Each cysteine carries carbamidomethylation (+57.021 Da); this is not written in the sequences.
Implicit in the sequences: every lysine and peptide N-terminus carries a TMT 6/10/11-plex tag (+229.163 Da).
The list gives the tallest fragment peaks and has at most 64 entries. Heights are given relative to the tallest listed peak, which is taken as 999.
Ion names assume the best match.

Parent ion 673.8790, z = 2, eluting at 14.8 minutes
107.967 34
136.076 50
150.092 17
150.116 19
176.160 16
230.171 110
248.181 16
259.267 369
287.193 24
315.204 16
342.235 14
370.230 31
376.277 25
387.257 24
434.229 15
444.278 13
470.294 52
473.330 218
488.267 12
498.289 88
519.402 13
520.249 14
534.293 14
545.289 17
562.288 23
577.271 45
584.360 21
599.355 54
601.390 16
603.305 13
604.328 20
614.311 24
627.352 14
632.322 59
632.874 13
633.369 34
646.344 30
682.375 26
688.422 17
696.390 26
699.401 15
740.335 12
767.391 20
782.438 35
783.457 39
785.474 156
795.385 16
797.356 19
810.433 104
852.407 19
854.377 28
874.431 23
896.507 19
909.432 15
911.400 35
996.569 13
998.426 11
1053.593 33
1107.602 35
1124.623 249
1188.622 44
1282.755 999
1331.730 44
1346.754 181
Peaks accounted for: 376.277 [y1 +K], 473.330 [y2 +P], 601.390 [y3 +Q], 688.422 [y4 +S], 785.474 [y5 +P], 287.193 [b1 +G], 434.229 [b2 +M(ox)], 562.288 [b3 +Q], 874.431 [b6 +PSQ], 584.360 [y3-NH3], 896.507 [y6-NH3], 996.569 [y7-CH4SO], 370.230 [b2-CH4SO], 498.289 [b3-CH4SO], 682.375 [b5-CH4SO], 810.433 [b6-CH4SO], 534.293 [a3], 1346.754 [p], 230.171 [cleaved tag]
Peptide call: GM(ox)QPSQPK [fairly confident, 90%]
Modifications: oxidation on M2
Calculated mass: 1345.7430 Da
Error: +0.4 ppm
Cleavages seen: 7 of 7
From protein: Spore coat protein F-like protein YhcQ (yhcQ, P54601)
Observed mass: 1345.743 Da
Peptide ends: one end was not made by the enzyme
Order taken from the database: none

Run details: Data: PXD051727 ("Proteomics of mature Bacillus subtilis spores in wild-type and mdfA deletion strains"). This sample is of Bacillus subtilis PY79 origin. Sample details: strain: PY79; material: mature spores; extract: high pH reversed-phase peptide fraction; fraction: 4. Peptides were produced with trypsin as the protease. The data come from Orbitrap Fusion.